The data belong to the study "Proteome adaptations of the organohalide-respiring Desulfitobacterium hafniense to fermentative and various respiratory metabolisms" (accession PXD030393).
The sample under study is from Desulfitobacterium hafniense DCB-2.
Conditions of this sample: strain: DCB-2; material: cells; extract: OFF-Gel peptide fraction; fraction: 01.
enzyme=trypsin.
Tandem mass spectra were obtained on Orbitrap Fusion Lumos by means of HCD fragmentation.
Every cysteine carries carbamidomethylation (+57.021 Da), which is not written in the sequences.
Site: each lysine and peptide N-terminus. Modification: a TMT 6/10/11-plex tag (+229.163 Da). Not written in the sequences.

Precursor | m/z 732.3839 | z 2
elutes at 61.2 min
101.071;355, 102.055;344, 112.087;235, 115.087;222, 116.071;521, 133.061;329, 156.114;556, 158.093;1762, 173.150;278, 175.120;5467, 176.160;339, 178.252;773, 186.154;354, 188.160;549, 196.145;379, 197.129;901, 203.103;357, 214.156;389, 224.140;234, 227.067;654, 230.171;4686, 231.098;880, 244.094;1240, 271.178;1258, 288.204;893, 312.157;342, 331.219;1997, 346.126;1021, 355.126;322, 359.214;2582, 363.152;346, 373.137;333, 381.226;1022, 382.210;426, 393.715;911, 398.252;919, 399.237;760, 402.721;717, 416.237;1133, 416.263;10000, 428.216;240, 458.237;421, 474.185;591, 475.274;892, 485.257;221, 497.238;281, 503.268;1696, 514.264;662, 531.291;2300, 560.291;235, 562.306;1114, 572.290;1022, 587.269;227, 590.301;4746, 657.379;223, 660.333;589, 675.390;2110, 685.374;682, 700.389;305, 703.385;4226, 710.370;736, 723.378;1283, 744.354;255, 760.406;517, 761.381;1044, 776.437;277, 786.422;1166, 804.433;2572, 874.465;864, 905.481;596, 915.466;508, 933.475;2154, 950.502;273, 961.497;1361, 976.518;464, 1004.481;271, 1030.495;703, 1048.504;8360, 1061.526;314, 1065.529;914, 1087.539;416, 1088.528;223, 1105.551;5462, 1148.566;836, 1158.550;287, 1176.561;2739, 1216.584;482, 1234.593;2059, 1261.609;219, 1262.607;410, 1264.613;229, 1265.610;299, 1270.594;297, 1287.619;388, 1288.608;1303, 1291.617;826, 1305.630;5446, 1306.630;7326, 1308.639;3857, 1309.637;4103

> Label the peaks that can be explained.
immonium Q 101.071 | immonium E 102.055 | immonium R-NH3 112.087 | y1-NH3 158.093 | y1 175.120 | TE-CO internal 203.103 | intact tag 230.171 | TE internal 231.098 | DQ internal 244.094 | y2-NH3 271.178 | y2 288.204 | a1 331.219 | TED internal 346.126 | EDQ-H2O internal 355.126 | b1 359.214 | EDQ internal 373.137 | y3-H2O 398.252 | y3-NH3 399.237 | b2 416.237 | y3 416.263 | TEDQ internal 474.185 | a3 475.274 | b3-H2O 485.257 | b3 503.268 | y4-NH3 514.264 | y4 531.291 | a4 562.306 | b4-H2O 572.290 | b4 590.301 | y5 660.333 | a5 675.390 | b5-H2O 685.374 | b5 703.385 | p-H2O++ 723.378 | y6-NH3 744.354 | y6 761.381 | a6 776.437 | b6-H2O 786.422 | b6 804.433 | y7 874.465 | a7 905.481 | b7-H2O 915.466 | b7 933.475 | y8 961.497 | b8-H2O 1030.495 | b8 1048.504 | y10-H2O 1087.539 | y10-NH3 1088.528 | y10 1105.551 | a9 1148.566 | b9-H2O 1158.550 | b9 1176.561

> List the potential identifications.
* EGSSITEDQIR (prob. 99%)

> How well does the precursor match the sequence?
The deviation from the calculated m/z of 732.3806 is +4.5 ppm.

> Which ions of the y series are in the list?
y1, y2, y3, y4, y5, y6, y7, y8 and y10.

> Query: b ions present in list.
b1, b2, b3, b4, b5, b6, b7, b8 and b9.

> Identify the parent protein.
Flagellar M-ring protein (Dhaf_4150, B8FTR6), residues 182 to 192.